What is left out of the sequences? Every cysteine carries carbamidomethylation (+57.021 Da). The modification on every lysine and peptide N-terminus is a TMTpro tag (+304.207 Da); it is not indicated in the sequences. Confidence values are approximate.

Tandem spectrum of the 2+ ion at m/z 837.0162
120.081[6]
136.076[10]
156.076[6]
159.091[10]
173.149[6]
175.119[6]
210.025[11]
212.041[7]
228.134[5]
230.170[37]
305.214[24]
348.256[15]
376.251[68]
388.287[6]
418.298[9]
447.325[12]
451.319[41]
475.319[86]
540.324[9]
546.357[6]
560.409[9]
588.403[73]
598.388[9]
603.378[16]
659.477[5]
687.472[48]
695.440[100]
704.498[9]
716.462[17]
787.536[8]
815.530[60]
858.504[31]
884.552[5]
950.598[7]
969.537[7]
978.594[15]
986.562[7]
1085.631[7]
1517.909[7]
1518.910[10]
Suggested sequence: AVIVQYPFK (almost certain, 99%)
Formula: C69[13C]14H131N13[15N]4O18
Share of listed intensity explained: 79%
Organism: Homo sapiens
Neutral mass: 1672.018 Da
Order not shown by the fragments: none
Annotated peaks: Imm-F (120.081) | Imm-Y (136.076) | internal VQ (228.134) | tag ion (305.214) | a1+ (348.256) | b1+ (376.251) | a2+ (447.325) | y1+ (451.319) | b2+ (475.319) | a3+ (560.409) | b3+ (588.403) | y2+ (598.388) | a4+ (659.477) | b4+ (687.472) | y3+ (695.440) | a5+ (787.536) | b5+ (815.530) | y4+ (858.504) | a6+ (950.598) | y5-NH3+ (969.537) | b6+ (978.594) | y5+ (986.562) | y6+ (1085.631)

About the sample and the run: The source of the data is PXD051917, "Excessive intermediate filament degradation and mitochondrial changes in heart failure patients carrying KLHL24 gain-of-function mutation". Sample origin: Homo sapiens. The proteins underwent trypsin digestion. Fragmentation: HCD; instrument: Orbitrap Exploris 480.